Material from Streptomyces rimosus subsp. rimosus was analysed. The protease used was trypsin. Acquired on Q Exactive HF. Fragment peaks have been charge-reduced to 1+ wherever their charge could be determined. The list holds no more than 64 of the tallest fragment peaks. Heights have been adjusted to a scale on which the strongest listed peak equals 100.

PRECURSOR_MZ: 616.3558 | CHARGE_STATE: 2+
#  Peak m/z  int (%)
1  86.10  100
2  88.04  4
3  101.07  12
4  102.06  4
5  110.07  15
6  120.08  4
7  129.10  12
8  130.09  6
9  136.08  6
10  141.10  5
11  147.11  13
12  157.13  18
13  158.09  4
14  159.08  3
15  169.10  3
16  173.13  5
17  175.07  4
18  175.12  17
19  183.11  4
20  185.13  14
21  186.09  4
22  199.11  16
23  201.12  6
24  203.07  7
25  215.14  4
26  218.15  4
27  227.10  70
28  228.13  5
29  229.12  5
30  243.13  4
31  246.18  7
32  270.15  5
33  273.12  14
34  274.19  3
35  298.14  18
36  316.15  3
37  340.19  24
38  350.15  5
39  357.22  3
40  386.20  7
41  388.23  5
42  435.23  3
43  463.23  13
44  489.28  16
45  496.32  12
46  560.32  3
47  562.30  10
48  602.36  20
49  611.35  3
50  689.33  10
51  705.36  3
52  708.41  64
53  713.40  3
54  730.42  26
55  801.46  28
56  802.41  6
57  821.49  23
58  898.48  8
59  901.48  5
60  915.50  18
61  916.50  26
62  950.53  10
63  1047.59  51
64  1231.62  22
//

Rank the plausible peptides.
#1 IAPEIPDHIVK 99%

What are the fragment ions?
147.11 → y1
246.18 → y2
496.32 → y4
611.35 → y5
708.41 → y6
821.49 → y7
950.53 → y8
1047.59 → y9
185.13 → b2
129.10 → y1-H2O
130.09 → y1-NH3
157.13 → a2
298.14 → APE internal
340.19 → PEI internal
350.15 → PDH internal
463.23 → IPDH internal
562.30 → PDHIV internal
689.33 → PEIPDH internal
86.10 → Imm-L/I
88.04 → Imm-D
102.06 → Imm-E
110.07 → Imm-H

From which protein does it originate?
Indole-3-glycerol phosphate synthase (trpC2, A0ABY3Z8V8), residues 203 to 213.

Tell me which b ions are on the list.
b2.

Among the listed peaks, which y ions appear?
y1, y2, y4, y5, y6, y7, y8 and y9.